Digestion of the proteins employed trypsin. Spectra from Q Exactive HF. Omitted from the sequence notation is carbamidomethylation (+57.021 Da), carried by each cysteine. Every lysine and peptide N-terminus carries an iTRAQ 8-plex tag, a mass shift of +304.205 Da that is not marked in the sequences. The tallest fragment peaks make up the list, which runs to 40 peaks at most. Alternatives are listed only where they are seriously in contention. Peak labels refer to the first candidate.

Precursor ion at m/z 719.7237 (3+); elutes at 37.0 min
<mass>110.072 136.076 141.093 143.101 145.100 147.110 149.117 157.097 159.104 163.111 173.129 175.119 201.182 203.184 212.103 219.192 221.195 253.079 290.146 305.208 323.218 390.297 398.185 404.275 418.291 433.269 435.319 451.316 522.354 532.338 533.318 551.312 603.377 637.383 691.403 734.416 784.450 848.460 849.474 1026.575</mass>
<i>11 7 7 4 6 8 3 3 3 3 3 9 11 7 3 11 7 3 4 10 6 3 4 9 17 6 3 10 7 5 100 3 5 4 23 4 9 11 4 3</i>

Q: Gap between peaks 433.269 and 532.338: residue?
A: Gap of 99.069 observed, consistent with residue mass 99.068 for valine (V).

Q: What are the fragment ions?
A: 451.316 [y1], 522.354 [y2], 637.383 [y3], 784.450 [y4], 433.269 [b1], 532.338 [b2], 603.377 [b3], 734.416 [b4], 848.460 [b5]

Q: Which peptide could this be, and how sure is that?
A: QVAMNPNNTVFDAK (0.99)

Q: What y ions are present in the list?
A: y1, y2, y3 and y4.